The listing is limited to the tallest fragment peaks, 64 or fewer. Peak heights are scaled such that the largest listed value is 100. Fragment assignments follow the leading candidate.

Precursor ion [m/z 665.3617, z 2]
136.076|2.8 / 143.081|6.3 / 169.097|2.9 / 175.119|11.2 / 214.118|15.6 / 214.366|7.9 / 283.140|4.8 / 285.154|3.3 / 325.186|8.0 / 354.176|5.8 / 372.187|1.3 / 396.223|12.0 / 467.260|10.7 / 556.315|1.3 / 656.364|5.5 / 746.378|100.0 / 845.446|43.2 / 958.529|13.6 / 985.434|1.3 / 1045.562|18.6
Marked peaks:
y1+ +R: 175.119
y8+: 746.378
y9+ +V: 845.446
y10+ +I: 958.529
y11+ +S: 1045.562
b2+ +AA: 143.081
b3+ +A: 214.118
b4+ +A: 285.154
b5+ +S: 372.187
b5-H2O+: 354.176
b6-H2O+: 467.260
Best candidate: AAAASIVPTSSGAAR
How sure: almost certain, 99%
PTMs: none
Chemical formula: C55H96N18O20
Theoretical neutral mass: 1328.7048 Da
Error: +3.0 ppm
Backbone bonds with an ion: 7 of 14
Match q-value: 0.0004
Stretches of unproven order: P8-A14

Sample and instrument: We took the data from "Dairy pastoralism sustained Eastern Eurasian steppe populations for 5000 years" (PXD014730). Sample details: organism: Homo sapiens (ancient); material: dental calculus; extract: demineralized, SP3 protein extraction. The proteins underwent trypsin digestion. The peptides were measured on Q Exactive.